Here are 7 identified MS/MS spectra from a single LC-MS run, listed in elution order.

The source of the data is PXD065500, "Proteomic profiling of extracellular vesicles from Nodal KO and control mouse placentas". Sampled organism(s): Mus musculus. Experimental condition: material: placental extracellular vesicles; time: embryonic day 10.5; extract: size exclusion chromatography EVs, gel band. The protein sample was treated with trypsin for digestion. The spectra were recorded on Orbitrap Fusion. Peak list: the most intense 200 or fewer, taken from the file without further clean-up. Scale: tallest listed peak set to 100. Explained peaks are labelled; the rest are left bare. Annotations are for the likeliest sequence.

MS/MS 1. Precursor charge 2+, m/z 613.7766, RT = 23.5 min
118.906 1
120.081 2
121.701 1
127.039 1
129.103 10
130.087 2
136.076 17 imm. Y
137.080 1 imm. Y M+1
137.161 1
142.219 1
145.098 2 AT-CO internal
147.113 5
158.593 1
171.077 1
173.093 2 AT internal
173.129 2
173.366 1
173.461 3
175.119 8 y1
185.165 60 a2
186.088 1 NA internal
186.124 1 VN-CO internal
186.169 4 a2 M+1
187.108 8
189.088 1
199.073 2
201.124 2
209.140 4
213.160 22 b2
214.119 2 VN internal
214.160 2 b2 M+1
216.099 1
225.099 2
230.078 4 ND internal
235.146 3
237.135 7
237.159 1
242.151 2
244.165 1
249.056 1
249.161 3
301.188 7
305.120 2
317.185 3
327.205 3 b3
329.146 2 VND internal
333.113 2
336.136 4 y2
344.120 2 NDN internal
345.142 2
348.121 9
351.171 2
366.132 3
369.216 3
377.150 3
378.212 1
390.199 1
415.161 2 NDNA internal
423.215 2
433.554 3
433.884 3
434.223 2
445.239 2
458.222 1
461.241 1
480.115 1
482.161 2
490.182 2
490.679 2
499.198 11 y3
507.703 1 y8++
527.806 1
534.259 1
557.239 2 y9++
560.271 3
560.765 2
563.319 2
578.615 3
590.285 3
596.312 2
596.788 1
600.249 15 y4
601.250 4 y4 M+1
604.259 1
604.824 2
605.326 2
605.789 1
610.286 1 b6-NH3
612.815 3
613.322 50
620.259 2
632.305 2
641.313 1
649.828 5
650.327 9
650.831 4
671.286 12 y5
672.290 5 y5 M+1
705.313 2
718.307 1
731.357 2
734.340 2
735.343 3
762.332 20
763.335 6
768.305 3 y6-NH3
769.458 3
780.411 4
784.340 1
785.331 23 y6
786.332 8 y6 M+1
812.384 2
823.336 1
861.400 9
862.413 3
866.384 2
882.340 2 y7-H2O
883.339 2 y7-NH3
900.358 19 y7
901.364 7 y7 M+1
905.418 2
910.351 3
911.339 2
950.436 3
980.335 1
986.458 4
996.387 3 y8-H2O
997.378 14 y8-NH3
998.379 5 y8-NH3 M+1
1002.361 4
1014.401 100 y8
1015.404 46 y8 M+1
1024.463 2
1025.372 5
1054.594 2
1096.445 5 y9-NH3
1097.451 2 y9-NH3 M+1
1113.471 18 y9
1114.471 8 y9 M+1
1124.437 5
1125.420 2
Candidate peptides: {"IVNDNATYC[+58.0055]R": "high, 90%"}

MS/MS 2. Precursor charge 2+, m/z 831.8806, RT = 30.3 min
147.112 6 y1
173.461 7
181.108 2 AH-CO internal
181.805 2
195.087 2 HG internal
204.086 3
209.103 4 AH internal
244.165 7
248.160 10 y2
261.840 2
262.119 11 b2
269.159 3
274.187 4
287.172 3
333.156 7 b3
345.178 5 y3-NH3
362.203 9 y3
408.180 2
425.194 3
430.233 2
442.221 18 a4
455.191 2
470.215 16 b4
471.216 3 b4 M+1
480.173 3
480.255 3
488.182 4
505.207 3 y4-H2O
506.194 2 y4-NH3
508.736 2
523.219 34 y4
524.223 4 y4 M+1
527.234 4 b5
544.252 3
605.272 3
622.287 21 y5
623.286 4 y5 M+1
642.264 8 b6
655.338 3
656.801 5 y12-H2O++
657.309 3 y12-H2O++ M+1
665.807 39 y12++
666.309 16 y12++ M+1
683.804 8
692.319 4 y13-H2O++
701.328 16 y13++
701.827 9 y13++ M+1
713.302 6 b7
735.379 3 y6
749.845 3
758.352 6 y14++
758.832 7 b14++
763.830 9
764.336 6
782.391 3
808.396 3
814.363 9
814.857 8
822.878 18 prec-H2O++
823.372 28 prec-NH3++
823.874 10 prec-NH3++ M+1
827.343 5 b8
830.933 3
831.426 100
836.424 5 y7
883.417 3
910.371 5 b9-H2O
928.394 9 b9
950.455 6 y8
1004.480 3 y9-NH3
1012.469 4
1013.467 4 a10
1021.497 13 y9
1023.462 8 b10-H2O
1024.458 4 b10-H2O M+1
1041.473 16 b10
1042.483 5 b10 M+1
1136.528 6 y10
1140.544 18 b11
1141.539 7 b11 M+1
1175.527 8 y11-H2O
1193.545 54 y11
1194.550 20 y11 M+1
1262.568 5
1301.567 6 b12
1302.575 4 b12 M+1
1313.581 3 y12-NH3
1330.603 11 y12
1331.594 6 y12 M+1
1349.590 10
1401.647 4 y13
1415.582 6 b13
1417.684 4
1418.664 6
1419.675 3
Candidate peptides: {"FNAHGDANTIVC[+58.0055]NTK": "high, 90%"}

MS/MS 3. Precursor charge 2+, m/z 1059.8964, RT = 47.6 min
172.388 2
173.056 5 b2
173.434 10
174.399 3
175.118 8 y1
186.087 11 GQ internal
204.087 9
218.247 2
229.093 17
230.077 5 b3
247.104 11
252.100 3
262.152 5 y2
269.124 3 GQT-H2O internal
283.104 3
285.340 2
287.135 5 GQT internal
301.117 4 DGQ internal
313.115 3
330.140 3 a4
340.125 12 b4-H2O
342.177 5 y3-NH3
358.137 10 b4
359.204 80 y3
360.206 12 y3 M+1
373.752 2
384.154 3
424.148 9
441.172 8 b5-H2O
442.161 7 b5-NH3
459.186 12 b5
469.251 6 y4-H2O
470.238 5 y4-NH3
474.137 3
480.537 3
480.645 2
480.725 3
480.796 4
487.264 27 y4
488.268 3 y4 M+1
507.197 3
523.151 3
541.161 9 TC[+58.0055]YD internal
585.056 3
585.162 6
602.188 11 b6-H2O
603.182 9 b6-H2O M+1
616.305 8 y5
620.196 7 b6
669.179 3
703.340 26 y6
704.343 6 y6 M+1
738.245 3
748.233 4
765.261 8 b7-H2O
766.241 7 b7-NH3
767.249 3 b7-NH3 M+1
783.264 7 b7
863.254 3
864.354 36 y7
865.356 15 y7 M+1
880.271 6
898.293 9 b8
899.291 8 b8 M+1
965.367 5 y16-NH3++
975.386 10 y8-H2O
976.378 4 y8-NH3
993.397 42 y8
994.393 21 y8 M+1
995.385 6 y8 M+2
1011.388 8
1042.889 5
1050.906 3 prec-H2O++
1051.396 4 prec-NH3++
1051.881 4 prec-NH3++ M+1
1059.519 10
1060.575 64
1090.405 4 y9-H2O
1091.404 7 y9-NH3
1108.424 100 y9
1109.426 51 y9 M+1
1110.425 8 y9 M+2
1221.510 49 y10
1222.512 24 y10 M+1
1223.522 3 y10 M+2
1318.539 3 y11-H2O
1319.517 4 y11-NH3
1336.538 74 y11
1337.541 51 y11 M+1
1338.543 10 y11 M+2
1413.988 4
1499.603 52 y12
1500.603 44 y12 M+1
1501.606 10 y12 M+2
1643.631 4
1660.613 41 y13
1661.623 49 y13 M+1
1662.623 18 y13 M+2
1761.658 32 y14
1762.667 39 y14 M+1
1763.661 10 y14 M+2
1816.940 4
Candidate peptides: {"GDGQTC[+58.0055]YDIDEC[+58.0055]SEQPSR": "high, 90%"}

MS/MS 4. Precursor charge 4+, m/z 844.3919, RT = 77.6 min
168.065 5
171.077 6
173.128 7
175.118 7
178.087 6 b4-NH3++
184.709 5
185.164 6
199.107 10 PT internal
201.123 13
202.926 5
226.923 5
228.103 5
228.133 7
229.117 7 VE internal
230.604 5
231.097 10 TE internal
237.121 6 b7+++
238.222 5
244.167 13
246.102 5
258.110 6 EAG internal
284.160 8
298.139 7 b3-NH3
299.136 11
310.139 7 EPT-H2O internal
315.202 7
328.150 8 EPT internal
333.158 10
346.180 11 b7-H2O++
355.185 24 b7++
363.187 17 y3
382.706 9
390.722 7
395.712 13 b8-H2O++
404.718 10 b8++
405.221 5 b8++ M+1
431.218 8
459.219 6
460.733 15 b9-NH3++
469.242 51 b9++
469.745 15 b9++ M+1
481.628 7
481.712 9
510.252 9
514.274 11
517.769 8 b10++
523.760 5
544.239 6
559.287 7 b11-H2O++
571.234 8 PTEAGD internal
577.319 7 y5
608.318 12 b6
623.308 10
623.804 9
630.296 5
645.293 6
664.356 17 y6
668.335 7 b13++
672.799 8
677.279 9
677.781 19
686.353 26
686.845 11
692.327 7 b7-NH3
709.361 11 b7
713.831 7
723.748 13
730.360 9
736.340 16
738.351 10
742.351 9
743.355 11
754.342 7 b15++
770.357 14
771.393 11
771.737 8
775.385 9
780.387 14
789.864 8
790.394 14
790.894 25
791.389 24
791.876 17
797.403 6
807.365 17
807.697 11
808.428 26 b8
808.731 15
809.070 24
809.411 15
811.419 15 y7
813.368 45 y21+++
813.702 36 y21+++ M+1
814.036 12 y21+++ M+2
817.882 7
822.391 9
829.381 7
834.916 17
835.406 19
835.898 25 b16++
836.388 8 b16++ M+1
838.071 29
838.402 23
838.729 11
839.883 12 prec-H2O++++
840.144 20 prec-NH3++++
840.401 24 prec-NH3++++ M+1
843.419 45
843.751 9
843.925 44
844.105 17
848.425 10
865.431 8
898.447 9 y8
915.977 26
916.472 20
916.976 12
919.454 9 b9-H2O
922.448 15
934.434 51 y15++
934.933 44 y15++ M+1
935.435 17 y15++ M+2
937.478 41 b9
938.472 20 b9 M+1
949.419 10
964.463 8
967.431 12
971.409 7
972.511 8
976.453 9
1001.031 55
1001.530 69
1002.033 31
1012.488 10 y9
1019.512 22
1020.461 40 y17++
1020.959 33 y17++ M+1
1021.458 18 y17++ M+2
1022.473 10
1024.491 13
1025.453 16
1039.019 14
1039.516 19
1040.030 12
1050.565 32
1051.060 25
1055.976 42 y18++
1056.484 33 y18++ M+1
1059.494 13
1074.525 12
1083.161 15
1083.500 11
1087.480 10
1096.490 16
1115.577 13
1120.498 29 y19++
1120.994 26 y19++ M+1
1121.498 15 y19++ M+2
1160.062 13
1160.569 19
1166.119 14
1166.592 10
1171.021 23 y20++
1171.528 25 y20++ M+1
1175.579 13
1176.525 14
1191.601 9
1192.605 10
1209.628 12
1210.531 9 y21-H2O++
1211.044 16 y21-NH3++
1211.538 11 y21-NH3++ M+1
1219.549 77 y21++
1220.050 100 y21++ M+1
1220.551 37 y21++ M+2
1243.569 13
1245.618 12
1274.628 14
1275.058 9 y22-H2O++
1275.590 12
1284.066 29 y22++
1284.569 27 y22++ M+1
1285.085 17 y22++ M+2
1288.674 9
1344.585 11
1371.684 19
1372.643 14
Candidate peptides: {"KADGVHTVEPTEAGDYRLC[+58.0055]FDNSFSTISEK": "high, 90%"}
Likely interfering peptide: ISTEVGITNVDLSTVDKDQSIAPK, charge 3, m/z 844.11; its peaks: 201.123 b2, 244.167 y2, 315.202 y3, 431.218 b4, 1001.530 y9, 1288.674 y12

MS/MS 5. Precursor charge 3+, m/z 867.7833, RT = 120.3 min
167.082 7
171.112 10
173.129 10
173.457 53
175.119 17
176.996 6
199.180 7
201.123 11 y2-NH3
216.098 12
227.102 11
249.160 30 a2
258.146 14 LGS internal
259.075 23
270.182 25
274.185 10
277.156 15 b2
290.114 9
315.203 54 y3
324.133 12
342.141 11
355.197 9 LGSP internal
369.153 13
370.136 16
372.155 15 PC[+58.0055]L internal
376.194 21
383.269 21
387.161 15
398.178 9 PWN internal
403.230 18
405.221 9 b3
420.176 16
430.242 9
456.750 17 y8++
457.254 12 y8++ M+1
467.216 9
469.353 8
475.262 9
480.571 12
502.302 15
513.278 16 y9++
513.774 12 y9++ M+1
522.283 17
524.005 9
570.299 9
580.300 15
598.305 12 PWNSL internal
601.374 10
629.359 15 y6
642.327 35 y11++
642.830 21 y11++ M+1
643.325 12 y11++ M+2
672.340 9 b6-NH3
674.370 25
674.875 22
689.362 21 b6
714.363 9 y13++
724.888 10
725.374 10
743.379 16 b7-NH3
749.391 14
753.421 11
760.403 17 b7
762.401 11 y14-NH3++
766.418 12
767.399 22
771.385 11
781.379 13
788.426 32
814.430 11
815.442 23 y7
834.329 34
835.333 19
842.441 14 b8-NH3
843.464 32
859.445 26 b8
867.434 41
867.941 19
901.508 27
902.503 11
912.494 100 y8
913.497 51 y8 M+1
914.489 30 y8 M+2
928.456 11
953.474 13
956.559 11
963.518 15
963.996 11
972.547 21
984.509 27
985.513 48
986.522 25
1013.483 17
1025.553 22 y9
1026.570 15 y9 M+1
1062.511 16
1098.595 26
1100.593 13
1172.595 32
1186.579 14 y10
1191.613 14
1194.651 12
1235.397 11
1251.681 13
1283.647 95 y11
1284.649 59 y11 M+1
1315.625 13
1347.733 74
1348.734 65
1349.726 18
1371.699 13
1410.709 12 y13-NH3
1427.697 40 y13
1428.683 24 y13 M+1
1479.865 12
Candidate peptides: {"LYQGNLAVTTLGSPC[+58.0055]LPWNSLPAK": "high, 90%"}

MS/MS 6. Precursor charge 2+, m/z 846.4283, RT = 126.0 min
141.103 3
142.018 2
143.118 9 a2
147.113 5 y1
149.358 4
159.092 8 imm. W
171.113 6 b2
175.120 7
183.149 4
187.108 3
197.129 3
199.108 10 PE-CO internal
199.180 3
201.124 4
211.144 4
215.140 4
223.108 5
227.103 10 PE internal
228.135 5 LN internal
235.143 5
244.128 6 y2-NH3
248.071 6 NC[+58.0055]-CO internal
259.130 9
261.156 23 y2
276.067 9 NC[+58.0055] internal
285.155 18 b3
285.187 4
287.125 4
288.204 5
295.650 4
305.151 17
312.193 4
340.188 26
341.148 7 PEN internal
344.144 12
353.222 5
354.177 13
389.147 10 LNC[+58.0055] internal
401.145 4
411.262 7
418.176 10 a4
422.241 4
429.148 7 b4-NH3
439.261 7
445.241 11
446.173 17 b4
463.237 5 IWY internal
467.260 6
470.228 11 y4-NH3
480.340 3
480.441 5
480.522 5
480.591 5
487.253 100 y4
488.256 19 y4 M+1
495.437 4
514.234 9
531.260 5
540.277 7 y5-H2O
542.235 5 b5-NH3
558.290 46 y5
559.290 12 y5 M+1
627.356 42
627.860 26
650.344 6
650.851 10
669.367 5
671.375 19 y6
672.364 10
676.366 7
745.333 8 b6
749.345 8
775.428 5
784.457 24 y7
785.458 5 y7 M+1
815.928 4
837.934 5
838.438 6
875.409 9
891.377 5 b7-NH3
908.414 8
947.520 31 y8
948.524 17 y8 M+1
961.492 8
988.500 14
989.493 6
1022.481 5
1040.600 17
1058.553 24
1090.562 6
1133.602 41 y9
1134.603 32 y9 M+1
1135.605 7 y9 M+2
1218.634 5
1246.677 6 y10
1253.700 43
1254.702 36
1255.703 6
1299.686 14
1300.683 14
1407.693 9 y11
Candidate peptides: {"GLNC[+58.0055]IWYIIAPENK": "high, 90%"}

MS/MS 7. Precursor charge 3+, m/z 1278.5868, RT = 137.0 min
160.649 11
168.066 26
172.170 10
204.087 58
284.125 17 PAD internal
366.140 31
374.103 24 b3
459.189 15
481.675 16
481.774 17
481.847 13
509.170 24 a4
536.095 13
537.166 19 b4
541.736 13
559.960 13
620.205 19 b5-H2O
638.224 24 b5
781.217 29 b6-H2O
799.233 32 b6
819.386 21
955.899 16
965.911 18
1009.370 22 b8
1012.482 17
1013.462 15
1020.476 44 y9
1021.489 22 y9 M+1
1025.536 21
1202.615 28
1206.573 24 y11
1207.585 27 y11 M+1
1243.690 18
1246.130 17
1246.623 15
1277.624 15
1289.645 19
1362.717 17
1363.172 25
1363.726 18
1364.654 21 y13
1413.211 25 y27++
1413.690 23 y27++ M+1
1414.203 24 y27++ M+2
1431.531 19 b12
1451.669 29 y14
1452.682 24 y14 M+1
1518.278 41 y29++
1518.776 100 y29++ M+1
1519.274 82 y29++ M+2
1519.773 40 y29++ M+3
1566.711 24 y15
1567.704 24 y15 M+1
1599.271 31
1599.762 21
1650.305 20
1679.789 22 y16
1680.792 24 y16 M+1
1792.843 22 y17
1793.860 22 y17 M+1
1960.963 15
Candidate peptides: {"C[+58.0055]PDYTC[+58.0055]PITFSSPADITILLDSSASVGSHNFETTK": "high, 90%"}